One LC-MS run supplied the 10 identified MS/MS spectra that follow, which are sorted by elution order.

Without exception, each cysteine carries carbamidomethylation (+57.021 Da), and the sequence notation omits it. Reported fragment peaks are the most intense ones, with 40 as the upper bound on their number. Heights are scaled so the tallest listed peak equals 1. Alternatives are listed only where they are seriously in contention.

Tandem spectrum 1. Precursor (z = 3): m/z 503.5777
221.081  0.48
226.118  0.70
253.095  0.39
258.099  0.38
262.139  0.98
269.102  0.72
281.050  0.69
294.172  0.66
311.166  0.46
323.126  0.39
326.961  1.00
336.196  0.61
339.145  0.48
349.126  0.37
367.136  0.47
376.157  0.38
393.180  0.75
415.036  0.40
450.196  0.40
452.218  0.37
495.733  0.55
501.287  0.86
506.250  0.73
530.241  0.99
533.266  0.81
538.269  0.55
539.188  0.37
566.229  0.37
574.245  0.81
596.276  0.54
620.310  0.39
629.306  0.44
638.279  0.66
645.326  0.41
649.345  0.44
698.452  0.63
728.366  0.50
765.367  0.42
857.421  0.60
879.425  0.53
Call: TLDNHAEVVHMDK
Est. probability: 99%
Modified residues: none
Measured neutral mass: 1507.711 Da
Peak labels: 262.139 (y2) | 367.136 (int DNH) | 376.157 (y3-17) | 393.180 (y3) | 530.241 (y4) | 533.266 (y9^2) | 629.306 (y5) | 728.366 (y6) | 857.421 (y7)

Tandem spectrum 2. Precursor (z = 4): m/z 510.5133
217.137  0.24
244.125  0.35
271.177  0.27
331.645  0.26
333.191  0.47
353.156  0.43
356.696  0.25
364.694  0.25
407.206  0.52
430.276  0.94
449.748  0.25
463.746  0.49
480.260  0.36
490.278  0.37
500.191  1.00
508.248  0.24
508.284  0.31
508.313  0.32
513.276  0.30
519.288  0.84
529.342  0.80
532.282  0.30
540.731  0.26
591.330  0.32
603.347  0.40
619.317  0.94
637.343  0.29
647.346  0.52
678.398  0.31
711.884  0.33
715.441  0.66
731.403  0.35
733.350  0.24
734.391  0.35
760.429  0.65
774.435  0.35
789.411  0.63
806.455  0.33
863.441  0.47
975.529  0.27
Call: IAESTDGRPHEMSVVAALR
Est. probability: 90%
Modified residues: none
Measured neutral mass: 2038.024 Da
Peak labels: 271.177 (y2-17) | 430.276 (y4) | 513.276 (y14^3) | 529.342 (y5) | 711.884 (y13^2) | 715.441 (y7) | 863.441 (y16^2) | 975.529 (y9)

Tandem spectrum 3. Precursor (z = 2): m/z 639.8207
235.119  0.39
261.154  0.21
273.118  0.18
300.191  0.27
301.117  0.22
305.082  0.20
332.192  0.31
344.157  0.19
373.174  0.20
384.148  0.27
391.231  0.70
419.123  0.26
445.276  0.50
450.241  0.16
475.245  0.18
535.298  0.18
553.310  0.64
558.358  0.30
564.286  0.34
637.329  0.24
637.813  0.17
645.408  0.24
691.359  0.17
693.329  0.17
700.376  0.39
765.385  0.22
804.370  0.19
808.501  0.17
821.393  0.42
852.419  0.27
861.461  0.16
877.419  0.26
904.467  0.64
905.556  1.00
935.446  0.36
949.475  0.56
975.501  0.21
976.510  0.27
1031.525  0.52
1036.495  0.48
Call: LSEPSSLDFQR
Est. probability: 90%
Modified residues: none
Measured neutral mass: 1277.627 Da
Peak labels: 450.241 (y3) | 475.245 (y8^2) | 765.385 (y6) | 852.419 (y7) | 949.475 (y8)

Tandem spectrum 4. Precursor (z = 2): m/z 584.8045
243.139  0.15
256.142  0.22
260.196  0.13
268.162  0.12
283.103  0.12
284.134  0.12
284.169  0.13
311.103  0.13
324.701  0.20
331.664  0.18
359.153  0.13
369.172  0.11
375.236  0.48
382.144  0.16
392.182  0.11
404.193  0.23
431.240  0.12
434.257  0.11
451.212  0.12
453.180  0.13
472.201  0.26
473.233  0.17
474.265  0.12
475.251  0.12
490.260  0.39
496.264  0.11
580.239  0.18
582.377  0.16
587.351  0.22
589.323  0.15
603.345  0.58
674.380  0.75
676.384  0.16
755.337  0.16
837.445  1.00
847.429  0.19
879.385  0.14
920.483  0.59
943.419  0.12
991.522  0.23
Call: IAM(ox)YAIDSLR
Est. probability: 99%
Modified residues: oxidation on M3
Measured neutral mass: 1167.594 Da
Peak labels: 268.162 (b3-64) | 375.236 (y3) | 382.144 (int AM(ox)Y) | 453.180 (int AM(ox)YA) | 473.233 (y4-17) | 490.260 (y4) | 603.345 (y5) | 674.380 (y6) | 837.445 (y7) | 920.483 (y8-64) | 991.522 (y9-64)

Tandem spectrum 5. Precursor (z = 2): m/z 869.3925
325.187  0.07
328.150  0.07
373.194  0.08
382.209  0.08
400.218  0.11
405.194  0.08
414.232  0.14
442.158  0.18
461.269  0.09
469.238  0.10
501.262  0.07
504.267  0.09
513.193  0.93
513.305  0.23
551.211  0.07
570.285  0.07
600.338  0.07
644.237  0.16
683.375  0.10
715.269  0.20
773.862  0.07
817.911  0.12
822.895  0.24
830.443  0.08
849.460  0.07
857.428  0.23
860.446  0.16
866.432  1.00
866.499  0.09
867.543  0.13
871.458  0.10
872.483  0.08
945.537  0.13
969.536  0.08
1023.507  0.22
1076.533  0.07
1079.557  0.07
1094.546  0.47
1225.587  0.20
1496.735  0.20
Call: (pyro)-QSENAMAYDNAVSAVGK
Est. probability: 90%
Modified residues: cyclisation to pyroglutamate on the N-terminus
Measured neutral mass: 1736.770 Da
Peak labels: 442.158 (b4) | 461.269 (y5) | 513.193 (b5) | 644.237 (b6) | 715.269 (b7) | 860.446 (y9) | 1023.507 (y10) | 1076.533 (y11-18) | 1094.546 (y11) | 1225.587 (y12)

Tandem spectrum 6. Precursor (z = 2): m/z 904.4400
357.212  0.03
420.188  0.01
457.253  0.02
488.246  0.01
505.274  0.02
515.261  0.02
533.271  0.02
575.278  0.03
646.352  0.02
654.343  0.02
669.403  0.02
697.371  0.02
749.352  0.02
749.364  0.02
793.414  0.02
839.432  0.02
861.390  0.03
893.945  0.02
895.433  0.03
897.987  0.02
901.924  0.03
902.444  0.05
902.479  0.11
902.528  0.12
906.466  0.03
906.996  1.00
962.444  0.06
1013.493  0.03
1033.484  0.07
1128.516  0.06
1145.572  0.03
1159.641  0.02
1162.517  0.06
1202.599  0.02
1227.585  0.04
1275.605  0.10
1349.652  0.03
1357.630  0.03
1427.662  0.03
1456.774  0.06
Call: FANSLLEATDLNEDQK
Est. probability: 90%
Modified residues: none
Measured neutral mass: 1806.865 Da
Peak labels: 420.188 (b4) | 505.274 (a5) | 515.261 (b5-18) | 533.271 (b5) | 646.352 (b6) | 861.390 (y7) | 895.433 (prec-18^2) | 962.444 (y8) | 1033.484 (y9) | 1162.517 (y10) | 1275.605 (y11)

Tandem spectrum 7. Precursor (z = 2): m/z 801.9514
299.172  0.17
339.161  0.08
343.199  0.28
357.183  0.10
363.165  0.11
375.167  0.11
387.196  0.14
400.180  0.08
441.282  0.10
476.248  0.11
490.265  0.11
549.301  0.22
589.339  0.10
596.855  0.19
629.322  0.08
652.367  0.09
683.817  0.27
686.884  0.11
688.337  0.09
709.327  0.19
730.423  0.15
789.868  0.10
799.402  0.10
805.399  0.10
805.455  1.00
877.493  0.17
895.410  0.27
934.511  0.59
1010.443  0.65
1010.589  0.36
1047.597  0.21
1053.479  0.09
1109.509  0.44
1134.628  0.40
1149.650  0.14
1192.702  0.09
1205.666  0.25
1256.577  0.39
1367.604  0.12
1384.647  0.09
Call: LANVASLGFGAIVSAGR
Est. probability: 90%
Modified residues: none
Measured neutral mass: 1601.888 Da
Peak labels: 299.172 (b3) | 652.367 (b7-17) | 730.423 (y8) | 877.493 (y9) | 934.511 (y10) | 1047.597 (y11) | 1134.628 (y12) | 1205.666 (y13)

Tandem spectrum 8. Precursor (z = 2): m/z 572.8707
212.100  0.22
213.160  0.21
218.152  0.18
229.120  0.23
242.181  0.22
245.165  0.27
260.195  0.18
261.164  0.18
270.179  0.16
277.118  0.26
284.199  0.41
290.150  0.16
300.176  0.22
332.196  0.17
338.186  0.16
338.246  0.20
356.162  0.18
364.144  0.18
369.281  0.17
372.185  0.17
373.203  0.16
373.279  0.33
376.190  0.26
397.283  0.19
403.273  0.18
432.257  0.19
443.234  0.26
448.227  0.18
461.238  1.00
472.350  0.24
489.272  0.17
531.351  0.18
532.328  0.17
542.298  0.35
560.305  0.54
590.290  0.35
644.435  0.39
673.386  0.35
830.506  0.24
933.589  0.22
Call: IVEFIAVLLK
Est. probability: 90%
Modified residues: none
Measured neutral mass: 1143.727 Da
Peak labels: 213.160 (b2) | 260.195 (y2) | 373.279 (y3) | 472.350 (y4) | 489.272 (b4) | 673.386 (b6)

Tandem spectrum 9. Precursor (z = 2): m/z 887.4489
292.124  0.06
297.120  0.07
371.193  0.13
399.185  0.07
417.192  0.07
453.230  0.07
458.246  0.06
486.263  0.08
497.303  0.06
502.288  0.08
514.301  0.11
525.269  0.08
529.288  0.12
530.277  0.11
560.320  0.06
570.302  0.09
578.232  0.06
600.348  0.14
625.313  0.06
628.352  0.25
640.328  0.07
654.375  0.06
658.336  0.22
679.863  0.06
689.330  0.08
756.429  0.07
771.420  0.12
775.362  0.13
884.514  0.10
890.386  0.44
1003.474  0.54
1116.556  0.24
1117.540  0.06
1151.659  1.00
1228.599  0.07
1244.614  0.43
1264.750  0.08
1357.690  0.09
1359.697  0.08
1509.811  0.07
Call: ESSLLQILDSYYTNK
Est. probability: 99%
Modified residues: none
Measured neutral mass: 1772.883 Da
Peak labels: 399.185 (b4-18) | 417.192 (b4) | 502.288 (a5) | 525.269 (y4) | 530.277 (b5) | 640.328 (b6-18) | 658.336 (b6) | 771.420 (b7) | 775.362 (y6) | 884.514 (b8) | 890.386 (y7) | 1003.474 (y8) | 1116.556 (y9) | 1244.614 (y10) | 1357.690 (y11)

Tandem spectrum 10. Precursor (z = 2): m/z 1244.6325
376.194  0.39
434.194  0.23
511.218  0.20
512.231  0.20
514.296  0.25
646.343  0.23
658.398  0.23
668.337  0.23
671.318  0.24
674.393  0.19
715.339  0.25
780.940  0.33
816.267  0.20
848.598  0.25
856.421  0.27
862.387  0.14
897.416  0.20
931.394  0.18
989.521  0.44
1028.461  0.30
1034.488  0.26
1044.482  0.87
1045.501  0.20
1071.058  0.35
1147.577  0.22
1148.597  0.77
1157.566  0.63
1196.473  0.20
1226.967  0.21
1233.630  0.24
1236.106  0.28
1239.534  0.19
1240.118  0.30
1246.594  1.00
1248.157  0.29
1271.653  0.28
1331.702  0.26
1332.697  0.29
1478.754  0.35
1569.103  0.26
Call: FAEYPNALQIALFLDNMQYVK
Est. probability: 90%
Modified residues: none
Measured neutral mass: 2487.250 Da
Peak labels: 511.218 (b4) | 668.337 (y5) | 897.416 (y7) | 989.521 (y17^2) | 1034.488 (b9) | 1071.058 (y18^2) | 1147.577 (b10) | 1157.566 (y9) | 1236.106 (prec-17^2) | 1331.702 (b12) | 1332.697 (b12 13C) | 1478.754 (b13)

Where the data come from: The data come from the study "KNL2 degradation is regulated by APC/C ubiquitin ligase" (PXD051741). The sample material stems from Arabidopsis thaliana. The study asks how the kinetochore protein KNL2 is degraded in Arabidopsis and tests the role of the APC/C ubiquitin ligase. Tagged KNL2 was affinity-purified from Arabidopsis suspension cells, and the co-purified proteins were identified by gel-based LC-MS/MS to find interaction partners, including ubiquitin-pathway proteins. The sample: extract: IgG bead affinity purification, in-gel tryptic digest. Enzyme: trypsin. MS/MS acquired on maXis.